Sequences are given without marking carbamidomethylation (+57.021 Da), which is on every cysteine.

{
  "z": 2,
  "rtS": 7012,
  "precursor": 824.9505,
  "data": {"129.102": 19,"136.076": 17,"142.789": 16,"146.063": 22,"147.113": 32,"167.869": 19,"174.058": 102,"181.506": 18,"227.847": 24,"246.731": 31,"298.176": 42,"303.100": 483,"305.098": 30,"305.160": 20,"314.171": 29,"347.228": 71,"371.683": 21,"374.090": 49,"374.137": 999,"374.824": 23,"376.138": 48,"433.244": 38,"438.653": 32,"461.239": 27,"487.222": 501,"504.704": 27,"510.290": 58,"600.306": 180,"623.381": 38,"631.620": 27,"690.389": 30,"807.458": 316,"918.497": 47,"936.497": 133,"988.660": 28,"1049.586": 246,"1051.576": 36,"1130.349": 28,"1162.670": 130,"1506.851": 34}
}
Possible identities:
- [Acetyl]-MEALILEPSLYTVK [0.99]
PTMs: acetylation on the N-terminus | Molecular formula: C76H125N15O23S | Calculated mass: 1647.8793 Da | Precursor error: +4.3 ppm | Share of listed intensity explained: 86% | Bonds covered: 11 of 13 | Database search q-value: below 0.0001 | Neutral mass: 1647.886 Da | Order taken from the database: P8-S9, T12-V13
Matched peaks: b3 374.14, b4 487.22, b2 303.10, y7 807.46, y9 1049.59, b5 600.31, y8 936.50, y10 1162.67, b1 174.06, y3 347.23, y4 510.29, y8-H2O 918.50, int(PSL) 298.18, y5 623.38, y1 147.11, int(EAL) 314.17, int(PSLY) 461.24, a1 146.06, y1-H2O 129.10, imm Y 136.08

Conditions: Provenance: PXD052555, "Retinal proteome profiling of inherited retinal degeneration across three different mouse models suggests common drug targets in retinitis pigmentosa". Organism of origin: Mus musculus. Sample details: material: retina; genotype: Pde6b rd10 homozygous; health: retinitis pigmentosa model; time: postnatal day 38; setting: dark rearing to postnatal day 28, then cyclic light rearing for 9 days; sex: male. The peptides result from digestion with trypsin. Note that the data were acquired on Q Exactive with HCD fragmentation.